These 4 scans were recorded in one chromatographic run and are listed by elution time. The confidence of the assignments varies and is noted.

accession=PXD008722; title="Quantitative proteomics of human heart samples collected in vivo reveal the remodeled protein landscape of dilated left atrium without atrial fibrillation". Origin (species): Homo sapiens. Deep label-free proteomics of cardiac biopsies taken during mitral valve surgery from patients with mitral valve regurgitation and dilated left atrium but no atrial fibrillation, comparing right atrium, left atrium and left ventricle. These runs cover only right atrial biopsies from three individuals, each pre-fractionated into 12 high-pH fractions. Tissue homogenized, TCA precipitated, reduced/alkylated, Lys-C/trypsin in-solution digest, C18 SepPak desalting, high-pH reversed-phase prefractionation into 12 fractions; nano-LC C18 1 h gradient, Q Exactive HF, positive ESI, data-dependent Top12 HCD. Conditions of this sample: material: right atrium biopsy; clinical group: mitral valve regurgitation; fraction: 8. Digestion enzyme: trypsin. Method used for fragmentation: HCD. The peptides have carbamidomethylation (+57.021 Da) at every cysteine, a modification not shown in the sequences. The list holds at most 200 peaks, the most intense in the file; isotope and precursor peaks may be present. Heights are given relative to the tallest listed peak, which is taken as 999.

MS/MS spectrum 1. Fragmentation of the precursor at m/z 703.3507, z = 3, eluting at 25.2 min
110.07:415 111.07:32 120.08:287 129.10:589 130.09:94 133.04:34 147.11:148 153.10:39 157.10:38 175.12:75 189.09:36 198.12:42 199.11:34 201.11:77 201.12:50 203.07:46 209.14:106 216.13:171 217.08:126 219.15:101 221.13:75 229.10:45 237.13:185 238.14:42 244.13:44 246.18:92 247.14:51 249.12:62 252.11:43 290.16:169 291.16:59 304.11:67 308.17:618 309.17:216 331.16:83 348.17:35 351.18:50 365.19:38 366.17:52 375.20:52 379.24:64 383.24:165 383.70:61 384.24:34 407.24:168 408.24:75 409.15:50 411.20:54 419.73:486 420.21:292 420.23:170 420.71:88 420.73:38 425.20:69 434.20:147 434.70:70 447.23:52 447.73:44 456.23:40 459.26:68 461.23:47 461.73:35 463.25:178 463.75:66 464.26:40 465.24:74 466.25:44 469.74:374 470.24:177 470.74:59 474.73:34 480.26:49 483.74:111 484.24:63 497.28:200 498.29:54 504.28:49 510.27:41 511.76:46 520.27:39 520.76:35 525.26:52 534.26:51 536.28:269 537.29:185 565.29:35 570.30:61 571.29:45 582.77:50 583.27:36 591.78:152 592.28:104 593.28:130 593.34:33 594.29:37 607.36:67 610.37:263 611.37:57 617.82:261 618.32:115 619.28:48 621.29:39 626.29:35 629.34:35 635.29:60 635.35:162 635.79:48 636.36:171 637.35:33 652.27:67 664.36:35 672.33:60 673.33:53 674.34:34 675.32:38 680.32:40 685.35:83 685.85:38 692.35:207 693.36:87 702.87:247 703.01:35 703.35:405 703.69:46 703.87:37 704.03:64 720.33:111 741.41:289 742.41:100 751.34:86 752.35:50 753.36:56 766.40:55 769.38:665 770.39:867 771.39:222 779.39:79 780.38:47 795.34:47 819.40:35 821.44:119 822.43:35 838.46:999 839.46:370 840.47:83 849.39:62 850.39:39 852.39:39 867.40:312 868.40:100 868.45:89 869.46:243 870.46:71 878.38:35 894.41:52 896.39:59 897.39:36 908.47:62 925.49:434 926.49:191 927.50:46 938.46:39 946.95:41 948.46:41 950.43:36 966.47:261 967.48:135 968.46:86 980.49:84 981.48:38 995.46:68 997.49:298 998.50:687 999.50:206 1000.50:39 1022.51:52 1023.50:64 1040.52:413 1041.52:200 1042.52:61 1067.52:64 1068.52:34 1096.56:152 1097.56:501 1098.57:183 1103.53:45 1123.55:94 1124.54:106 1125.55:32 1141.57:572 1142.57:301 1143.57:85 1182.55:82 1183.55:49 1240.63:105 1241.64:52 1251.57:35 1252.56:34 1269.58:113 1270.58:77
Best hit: SKDKCTFVTDSPMLNHVK isolated at M+1, probability 99%
Monoisotopic mass: 2106.0238 Da | Explained intensity: 57% | Cleavages seen: 16 of 17
Peak labels: immonium H = 110.07 | immonium H iso1 = 111.07 | immonium F = 120.08 | y1-H2O+ = 129.10 | y1-NH3+ = 130.09 | immonium C(cam) = 133.04 | y1+ = 147.11 | internal-TD-CO = 189.09 | b2-H2O+ = 198.12 | b2-NH3+ = 199.11 | internal-PM-CO = 201.11 | internal-VT = 201.12 | internal-DS = 203.07 | internal-HV-CO = 209.14 | b2+ = 216.13 | internal-TD = 217.08 | internal-FV-CO = 219.15 | b4-H2O++ = 221.13 | internal-PM = 229.10 | internal-HV = 237.13 | internal-HV iso1 = 238.14 | internal-KD = 244.13 | y2+ = 246.18 | internal-FV = 247.14 | internal-TF = 249.12 | internal-NH = 252.11 | internal-TDS = 304.11 | b3+ = 331.16 | internal-NHV = 351.18 | internal-LNH = 365.19 | y3+ = 383.24 | y3+ iso1 = 384.24 | internal-CTF = 409.15 | y7++ = 419.73 | y7++ iso1 = 420.23 | y7++ iso2 = 420.73 | b7-H2O++ = 425.20 | b7++ = 434.20 | b7++ iso1 = 434.70 | internal-PMLN = 456.23 | b4+ = 459.26 | y8++ = 463.25 | y8++ iso1 = 463.75 | internal-LNHV = 464.26 | b8-H2O++ = 474.73 | y4-NH3+ = 480.26 | b8++ = 483.74 | b8++ iso1 = 484.24 | y4+ = 497.28 | y4+ iso1 = 498.29 | y9-H2O++ = 511.76 | b9-H2O++ = 525.26 | b9++ = 534.26 | y10++ = 571.29 | b10-H2O++ = 582.77 | b10-H2O++ iso1 = 583.27 | b10++ = 591.78 | b10++ iso1 = 592.28 | internal-PMLNH = 593.28 | y5-NH3+ = 593.34 | internal-PMLNH iso1 = 594.29 | y5+ = 610.37 | y5+ iso1 = 611.37 | b5+ = 619.28 | b11-H2O++ = 626.29 | b11++ = 635.29 | b11++ iso1 = 635.79 | y12-H2O++ = 685.35 | y12-H2O++ iso1 = 685.85 | internal-PMLNHV = 692.35 | internal-PMLNHV iso1 = 693.36 | precursor+++ = 703.01 | precursor+++ iso1 = 703.35 | precursor+++ iso2 = 703.69 | precursor+++ iso3 = 704.03 | b6+ = 720.33 | y6+ = 741.41 | y6+ iso1 = 742.41 | y7-NH3+ = 821.44 | y7-NH3+ iso1 = 822.43 | y7+ = 838.46 | y7+ iso1 = 839.46 | y7+ iso2 = 840.47 | b7-H2O+ = 849.39 | b7-H2O+ iso1 = 850.39 | b7+ = 867.40 | b7+ iso1 = 868.40 | y8-NH3+ = 908.47 | y8+ = 925.49 | y8+ iso1 = 926.49 | y8+ iso2 = 927.50 | b8-H2O+ = 948.46 | b8+ = 966.47 | b8+ iso1 = 967.48 | y9-H2O+ = 1022.51 | y9+ = 1040.52 | y9+ iso1 = 1041.52 | y9+ iso2 = 1042.52 | b9+ = 1067.52 | b9+ iso1 = 1068.52 | y10-H2O+ = 1123.55 | y10-NH3+ = 1124.54 | y10-NH3+ iso1 = 1125.55 | y10+ = 1141.57 | y10+ iso1 = 1142.57 | y10+ iso2 = 1143.57 | b10+ = 1182.55 | b10+ iso1 = 1183.55 | y11+ = 1240.63 | y11+ iso1 = 1241.64 | b11-H2O+ = 1251.57 | b11-H2O+ iso1 = 1252.56 | b11+ = 1269.58 | b11+ iso1 = 1270.58

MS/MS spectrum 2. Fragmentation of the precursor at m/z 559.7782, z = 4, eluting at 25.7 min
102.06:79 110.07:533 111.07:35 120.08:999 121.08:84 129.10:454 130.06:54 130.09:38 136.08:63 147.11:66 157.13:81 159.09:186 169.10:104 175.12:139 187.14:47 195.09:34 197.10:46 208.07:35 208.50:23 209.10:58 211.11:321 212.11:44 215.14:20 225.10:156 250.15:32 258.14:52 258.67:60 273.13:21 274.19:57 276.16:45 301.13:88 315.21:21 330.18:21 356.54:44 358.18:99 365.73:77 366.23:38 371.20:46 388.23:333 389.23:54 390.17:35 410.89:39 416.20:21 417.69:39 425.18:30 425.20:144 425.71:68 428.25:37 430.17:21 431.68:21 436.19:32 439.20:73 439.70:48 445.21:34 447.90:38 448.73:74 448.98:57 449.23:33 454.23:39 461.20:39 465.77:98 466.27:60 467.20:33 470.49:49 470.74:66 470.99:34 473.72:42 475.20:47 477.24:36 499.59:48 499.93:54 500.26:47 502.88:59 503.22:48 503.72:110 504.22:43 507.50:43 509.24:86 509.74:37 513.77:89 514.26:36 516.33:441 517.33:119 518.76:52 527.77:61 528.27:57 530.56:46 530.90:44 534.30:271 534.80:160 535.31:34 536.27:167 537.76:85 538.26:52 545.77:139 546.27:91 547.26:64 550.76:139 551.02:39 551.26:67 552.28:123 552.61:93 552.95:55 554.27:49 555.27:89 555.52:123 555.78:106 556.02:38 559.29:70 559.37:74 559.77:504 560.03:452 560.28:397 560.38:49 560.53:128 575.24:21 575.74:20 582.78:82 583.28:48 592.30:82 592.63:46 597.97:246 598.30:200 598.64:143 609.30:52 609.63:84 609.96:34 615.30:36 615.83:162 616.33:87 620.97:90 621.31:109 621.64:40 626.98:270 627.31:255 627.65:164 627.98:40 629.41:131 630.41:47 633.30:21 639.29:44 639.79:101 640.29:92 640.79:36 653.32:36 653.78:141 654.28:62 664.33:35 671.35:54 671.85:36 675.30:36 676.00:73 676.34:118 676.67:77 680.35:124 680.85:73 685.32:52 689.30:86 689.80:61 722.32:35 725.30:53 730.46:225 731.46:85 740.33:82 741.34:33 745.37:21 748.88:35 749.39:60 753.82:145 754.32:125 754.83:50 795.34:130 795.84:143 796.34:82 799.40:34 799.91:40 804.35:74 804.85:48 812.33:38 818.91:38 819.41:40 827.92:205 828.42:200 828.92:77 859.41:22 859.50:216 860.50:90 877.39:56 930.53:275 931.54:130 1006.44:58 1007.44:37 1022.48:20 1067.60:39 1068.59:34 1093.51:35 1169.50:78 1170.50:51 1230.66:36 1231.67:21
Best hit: LN[Ammonia-loss]FSHGTHEYHAETIKNVR, probability 70%
Peak labels: immonium E = 102.06 | immonium H = 110.07 | immonium H iso1 = 111.07 | immonium F = 120.08 | immonium F iso1 = 121.08 | immonium Y = 136.08 | y1+ = 175.12 | internal-TI-CO = 187.14 | internal-HG = 195.09 | internal-SH-CO = 197.10 | internal-HA = 209.10 | b2+ = 211.11 | b2+ iso1 = 212.11 | internal-TI = 215.14 | internal-SH = 225.10 | y4-NH3++ = 250.15 | y4++ = 258.67 | internal-YH-CO = 273.13 | y2+ = 274.19 | internal-YH = 301.13 | y5++ = 315.21 | a3+ = 330.18 | y9+++ = 356.54 | b3+ = 358.18 | y6++ = 365.73 | y6++ iso1 = 366.23 | y3-NH3+ = 371.20 | y3+ = 388.23 | y3+ iso1 = 389.23 | y10+++ = 410.89 | internal-GTHE = 425.18 | internal-HEY = 430.17 | b11+++ = 436.19 | b8++ = 439.20 | b8++ iso1 = 439.70 | b4+ = 445.21 | y8++ = 465.77 | y8++ iso1 = 466.27 | y16++++ = 470.49 | y16++++ iso1 = 470.74 | y16++++ iso2 = 470.99 | y12+++ = 499.59 | y12+++ iso1 = 499.93 | y12+++ iso2 = 500.26 | b13+++ = 502.88 | b13+++ iso1 = 503.22 | b9++ = 503.72 | b9++ iso1 = 504.22 | y4+ = 516.33 | y4+ iso1 = 517.33 | y9++ = 534.30 | y9++ iso1 = 534.80 | y9++ iso2 = 535.31 | y14+++ = 552.28 | y14+++ iso1 = 552.61 | y14+++ iso2 = 552.95 | precursor-H2O++++ = 555.27 | precursor-NH3++++ = 555.52 | precursor-NH3++++ iso1 = 555.78 | precursor-NH3++++ iso2 = 556.02 | precursor++++ = 559.77 | precursor++++ iso1 = 560.03 | precursor++++ iso2 = 560.28 | precursor++++ iso3 = 560.53 | y15+++ = 597.97 | y15+++ iso1 = 598.30 | y15+++ iso2 = 598.64 | y10++ = 615.83 | y10++ iso1 = 616.33 | y16+++ = 626.98 | y16+++ iso1 = 627.31 | y16+++ iso2 = 627.65 | y16+++ iso3 = 627.98 | y5+ = 629.41 | y5+ iso1 = 630.41 | b6+ = 639.29 | b11++ = 653.78 | b11++ iso1 = 654.28 | y11-H2O++ = 671.35 | y11-H2O++ iso1 = 671.85 | y17+++ = 676.00 | y17+++ iso1 = 676.34 | y17+++ iso2 = 676.67 | y11++ = 680.35 | y11++ iso1 = 680.85 | b12++ = 689.30 | b12++ iso1 = 689.80 | b7-H2O+ = 722.32 | y6+ = 730.46 | y6+ iso1 = 731.46 | b7+ = 740.33 | b7+ iso1 = 741.34 | y12++ = 748.88 | y12++ iso1 = 749.39 | b13++ = 753.82 | b13++ iso1 = 754.32 | b13++ iso2 = 754.83 | b14-H2O++ = 795.34 | b14-NH3++ = 795.84 | b14-NH3++ iso1 = 796.34 | y13++ = 799.40 | y13++ iso1 = 799.91 | b14++ = 804.35 | b14++ iso1 = 804.85 | y14-H2O++ = 818.91 | y14-H2O++ iso1 = 819.41 | y14++ = 827.92 | y14++ iso1 = 828.42 | y14++ iso2 = 828.92 | y7+ = 859.50 | y7+ iso1 = 860.50 | b8+ = 877.39 | y8+ = 930.53 | y8+ iso1 = 931.54 | b9+ = 1006.44 | b9+ iso1 = 1007.44 | b18-H2O++ = 1022.48 | y9+ = 1067.60 | y9+ iso1 = 1068.59 | b10+ = 1169.50 | b10+ iso1 = 1170.50 | y10+ = 1230.66 | y10+ iso1 = 1231.67

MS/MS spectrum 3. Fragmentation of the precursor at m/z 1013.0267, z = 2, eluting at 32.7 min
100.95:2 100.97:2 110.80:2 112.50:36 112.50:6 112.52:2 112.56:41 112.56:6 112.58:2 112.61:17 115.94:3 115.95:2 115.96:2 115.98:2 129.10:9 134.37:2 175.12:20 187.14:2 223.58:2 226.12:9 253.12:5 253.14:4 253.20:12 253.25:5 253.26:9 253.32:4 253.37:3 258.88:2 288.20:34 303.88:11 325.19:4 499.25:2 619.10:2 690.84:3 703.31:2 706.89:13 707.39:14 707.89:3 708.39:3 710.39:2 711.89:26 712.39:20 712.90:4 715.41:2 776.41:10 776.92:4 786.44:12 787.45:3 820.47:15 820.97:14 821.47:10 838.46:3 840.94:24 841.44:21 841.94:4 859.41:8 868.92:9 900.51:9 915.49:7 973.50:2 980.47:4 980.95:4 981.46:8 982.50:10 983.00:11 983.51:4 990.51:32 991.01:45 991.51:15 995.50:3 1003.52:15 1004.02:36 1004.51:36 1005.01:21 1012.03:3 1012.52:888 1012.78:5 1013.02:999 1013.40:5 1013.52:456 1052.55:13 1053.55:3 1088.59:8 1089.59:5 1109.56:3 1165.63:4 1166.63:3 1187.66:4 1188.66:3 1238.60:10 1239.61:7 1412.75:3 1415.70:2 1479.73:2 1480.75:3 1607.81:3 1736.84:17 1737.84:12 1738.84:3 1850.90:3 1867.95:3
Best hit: TLEEETRIHEAAVQELR isolated at M+1, probability 99%
Monoisotopic mass: 2023.0334 Da | Explained intensity: 85% | Cleavages seen: 14 of 16
Peak labels: y1+ = 175.12 | a2+ = 187.14 | y2+ = 288.20 | b12++ = 690.84 | b6+ = 703.31 | y12++ = 711.89 | y12++ iso1 = 712.39 | y12++ iso2 = 712.90 | y6+ = 715.41 | y13++ = 776.41 | y13++ iso1 = 776.92 | y7+ = 786.44 | y7+ iso1 = 787.45 | y14++ = 840.94 | y14++ iso1 = 841.44 | y14++ iso2 = 841.94 | b7+ = 859.41 | b15++ = 868.92 | y8+ = 915.49 | precursor-H2O++ = 1003.52 | precursor-NH3++ = 1004.02 | precursor-NH3++ iso1 = 1004.51 | precursor-NH3++ iso2 = 1005.01 | precursor++ = 1012.52 | precursor++ iso1 = 1013.02 | precursor++ iso2 = 1013.52 | y9+ = 1052.55 | y9+ iso1 = 1053.55 | b9+ = 1109.56 | y10+ = 1165.63 | y10+ iso1 = 1166.63 | b10+ = 1238.60 | b10+ iso1 = 1239.61 | b13+ = 1479.73 | b14+ = 1607.81 | b15+ = 1736.84 | b15+ iso1 = 1737.84 | b15+ iso2 = 1738.84

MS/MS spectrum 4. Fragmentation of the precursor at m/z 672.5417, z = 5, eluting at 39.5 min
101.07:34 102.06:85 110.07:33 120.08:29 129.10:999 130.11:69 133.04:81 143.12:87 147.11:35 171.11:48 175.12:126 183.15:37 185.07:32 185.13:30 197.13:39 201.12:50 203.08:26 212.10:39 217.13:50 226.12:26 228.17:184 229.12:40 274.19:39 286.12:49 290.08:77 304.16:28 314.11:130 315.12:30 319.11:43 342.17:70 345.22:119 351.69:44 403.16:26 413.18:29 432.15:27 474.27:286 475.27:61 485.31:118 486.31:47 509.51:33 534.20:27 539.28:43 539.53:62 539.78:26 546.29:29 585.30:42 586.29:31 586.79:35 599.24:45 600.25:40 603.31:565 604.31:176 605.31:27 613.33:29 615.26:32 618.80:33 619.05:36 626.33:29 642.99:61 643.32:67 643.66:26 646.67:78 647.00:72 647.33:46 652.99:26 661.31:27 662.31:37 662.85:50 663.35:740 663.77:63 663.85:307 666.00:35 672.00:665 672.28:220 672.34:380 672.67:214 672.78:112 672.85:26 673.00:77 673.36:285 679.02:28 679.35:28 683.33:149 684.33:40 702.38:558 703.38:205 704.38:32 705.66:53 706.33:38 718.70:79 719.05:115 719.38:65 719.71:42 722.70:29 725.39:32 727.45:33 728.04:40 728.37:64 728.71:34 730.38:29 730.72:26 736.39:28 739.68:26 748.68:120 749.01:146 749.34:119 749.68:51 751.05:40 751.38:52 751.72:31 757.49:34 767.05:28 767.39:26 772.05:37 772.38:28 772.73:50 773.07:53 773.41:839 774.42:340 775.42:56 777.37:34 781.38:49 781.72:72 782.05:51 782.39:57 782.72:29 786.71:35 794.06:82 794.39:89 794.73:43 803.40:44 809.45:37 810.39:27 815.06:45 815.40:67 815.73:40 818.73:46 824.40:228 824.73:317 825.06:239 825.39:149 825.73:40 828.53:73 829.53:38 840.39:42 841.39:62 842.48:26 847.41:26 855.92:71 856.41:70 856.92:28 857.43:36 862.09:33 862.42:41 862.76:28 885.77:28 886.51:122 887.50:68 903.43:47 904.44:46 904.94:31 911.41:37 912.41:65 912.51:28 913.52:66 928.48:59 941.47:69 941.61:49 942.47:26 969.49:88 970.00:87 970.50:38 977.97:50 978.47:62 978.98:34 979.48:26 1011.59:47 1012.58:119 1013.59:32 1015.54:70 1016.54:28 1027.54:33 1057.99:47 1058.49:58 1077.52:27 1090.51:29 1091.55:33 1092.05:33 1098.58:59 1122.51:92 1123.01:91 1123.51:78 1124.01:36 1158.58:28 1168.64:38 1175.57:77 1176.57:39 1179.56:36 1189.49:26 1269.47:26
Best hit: VKPDRTGVVTDGVKHSM[Oxidation]NPFCEIAVEEAVR isolated at M+2, probability 85%
Monoisotopic mass: 3355.6653 Da | Explained intensity: 37% | Cleavages seen: 15 of 29
Peak labels: immonium E = 102.06 | immonium H = 110.07 | immonium F = 120.08 | immonium C(cam) = 133.04 | y1+ = 175.12 | b2+ = 228.17 | y2+ = 274.19 | y3+ = 345.22 | y6++ = 351.69 | internal-CEI = 403.16 | y4+ = 474.27 | y4+ iso1 = 475.27 | internal-PFCE = 534.20 | y5-H2O+ = 585.30 | y5-NH3+ = 586.29 | y5+ = 603.31 | y5+ iso1 = 604.31 | y5+ iso2 = 605.31 | b12++ = 613.33 | internal-PDRTGV = 626.33 | b18+++ = 646.67 | b18+++ iso1 = 647.00 | b18+++ iso2 = 647.33 | b19+++ = 679.02 | b19+++ iso1 = 679.35 | y6+ = 702.38 | y6+ iso1 = 703.38 | y6+ iso2 = 704.38 | b20+++ = 728.04 | b20+++ iso1 = 728.37 | b20+++ iso2 = 728.71 | y7+ = 773.41 | y7+ iso1 = 774.42 | y7+ iso2 = 775.42 | b21+++ = 781.38 | b21+++ iso1 = 781.72 | b21+++ iso2 = 782.05 | b21+++ iso3 = 782.39 | b22+++ = 824.40 | b22+++ iso1 = 824.73 | b22+++ iso2 = 825.06 | b22+++ iso3 = 825.39 | b23+++ = 862.09 | b23+++ iso1 = 862.42 | b23+++ iso2 = 862.76 | b24+++ = 885.77 | b18++ = 969.49 | b18++ iso1 = 970.00 | b18++ iso2 = 970.50 | y9+ = 1015.54 | y9+ iso1 = 1016.54 | b20++ = 1091.55 | b20++ iso1 = 1092.05 | b11+ = 1168.64 | y10+ = 1175.57 | y10+ iso1 = 1176.57